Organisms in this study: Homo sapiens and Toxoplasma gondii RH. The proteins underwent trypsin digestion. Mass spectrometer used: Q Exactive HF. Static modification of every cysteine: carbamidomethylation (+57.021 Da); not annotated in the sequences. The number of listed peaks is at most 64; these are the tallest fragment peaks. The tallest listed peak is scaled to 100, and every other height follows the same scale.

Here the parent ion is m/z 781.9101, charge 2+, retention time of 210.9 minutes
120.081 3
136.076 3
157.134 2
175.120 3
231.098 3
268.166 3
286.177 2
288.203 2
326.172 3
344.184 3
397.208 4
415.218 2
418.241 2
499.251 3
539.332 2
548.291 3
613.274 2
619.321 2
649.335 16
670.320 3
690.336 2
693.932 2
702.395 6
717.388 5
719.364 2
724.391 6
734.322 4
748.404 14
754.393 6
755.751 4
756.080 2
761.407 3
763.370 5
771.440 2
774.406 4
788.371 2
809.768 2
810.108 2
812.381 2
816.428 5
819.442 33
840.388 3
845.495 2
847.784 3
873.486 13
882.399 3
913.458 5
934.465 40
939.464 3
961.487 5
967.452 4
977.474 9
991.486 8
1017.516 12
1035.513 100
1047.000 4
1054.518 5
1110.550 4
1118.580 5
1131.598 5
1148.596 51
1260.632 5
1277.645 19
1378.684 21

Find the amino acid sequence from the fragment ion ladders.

In neutral form, the 2+ precursor at m/z 781.9101 has a mass of 1561.806 Da.

y series, reading in from the C-terminus, initial value water plus a proton (19.018):
y1 175.120: +156.102 = R
y2 288.203: +113.083 = L/I
y4 548.291: +260.088 = a gap that may be E + M (this step gives no order)
y5 649.335: +101.044 = T
y6 748.404: +99.069 = V
y7 819.442: +71.038 = A
y8 934.465: +115.023 = D
y9 1035.513: +101.048 = T
y10 1148.596: +113.083 = L/I
y11 1277.645: +129.049 = E
y12 1378.684: +101.039 = T
From the final y ion to the full peptide (MH+): 184.13 = a gap that may be A + L/I (this step gives no order)

b ladder, starting at 1.007 for a proton, read from the N-terminus:
b? 286.177: +285.170 = a stretch of undetermined residues
b? 415.218: +129.041 = E

That gives {184.13}TELTDAVT{260.088}LR; these steps do not settle the rest. Each L may be isoleucine.

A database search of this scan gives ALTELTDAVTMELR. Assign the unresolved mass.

184.13 Da is AL, whose residues add up to 184.121.
260.088 Da is ME, whose residues add up to 260.083.
Calculated mass 1561.802 Da; observed 1561.806 Da.

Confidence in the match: almost certain
Interpreted peaks:
a(2)	157.134
y(1)	175.120
internal TE	231.098
b(3)-H2O	268.166
b(3)	286.177
y(2)	288.203
internal LTE-H2O	326.172
internal LTE	344.184
b(4)-H2O	397.208
b(4)	415.218
y(4)	548.291
y(5)	649.335
y(6)	748.404
y(7)	819.442
y(8)	934.465
y(9)-H2O	1017.516
y(9)	1035.513
y(10)	1148.596
y(11)-NH3	1260.632
y(11)	1277.645
y(12)	1378.684